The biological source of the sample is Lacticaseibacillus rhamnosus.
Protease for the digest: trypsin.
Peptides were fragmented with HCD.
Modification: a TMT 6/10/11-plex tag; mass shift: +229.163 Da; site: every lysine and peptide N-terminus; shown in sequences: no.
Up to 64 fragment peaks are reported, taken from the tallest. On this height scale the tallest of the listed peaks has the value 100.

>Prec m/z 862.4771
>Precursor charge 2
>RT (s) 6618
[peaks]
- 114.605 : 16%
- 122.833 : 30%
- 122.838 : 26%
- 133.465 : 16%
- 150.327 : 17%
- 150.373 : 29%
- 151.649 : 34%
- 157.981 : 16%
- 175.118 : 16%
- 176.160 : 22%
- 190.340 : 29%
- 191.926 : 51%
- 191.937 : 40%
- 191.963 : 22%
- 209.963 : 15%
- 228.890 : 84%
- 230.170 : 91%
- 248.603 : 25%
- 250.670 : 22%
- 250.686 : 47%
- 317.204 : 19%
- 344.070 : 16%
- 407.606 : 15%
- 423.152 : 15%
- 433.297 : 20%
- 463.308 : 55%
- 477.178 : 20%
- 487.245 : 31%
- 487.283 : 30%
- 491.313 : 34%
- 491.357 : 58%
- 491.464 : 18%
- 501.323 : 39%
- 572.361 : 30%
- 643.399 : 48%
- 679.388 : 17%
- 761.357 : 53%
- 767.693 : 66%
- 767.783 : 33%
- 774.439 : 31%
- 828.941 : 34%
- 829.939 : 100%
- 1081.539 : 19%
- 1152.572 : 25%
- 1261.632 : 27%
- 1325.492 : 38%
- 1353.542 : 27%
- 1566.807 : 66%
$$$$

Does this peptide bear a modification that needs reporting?
Nope.

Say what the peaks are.
463.308: y2; 679.388: y4; 1081.539: y8; 1152.572: y9; 317.204: b1; 501.323: b3; 572.361: b4; 643.399: b5; 774.439: b6; 1261.632: b11; 230.170: tag ion

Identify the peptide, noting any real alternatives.
SIAAAMAEATDSK
Certainty: fairly high

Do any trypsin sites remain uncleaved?
It has none.

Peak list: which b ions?
b1, b3, b4, b5, b6 and b11.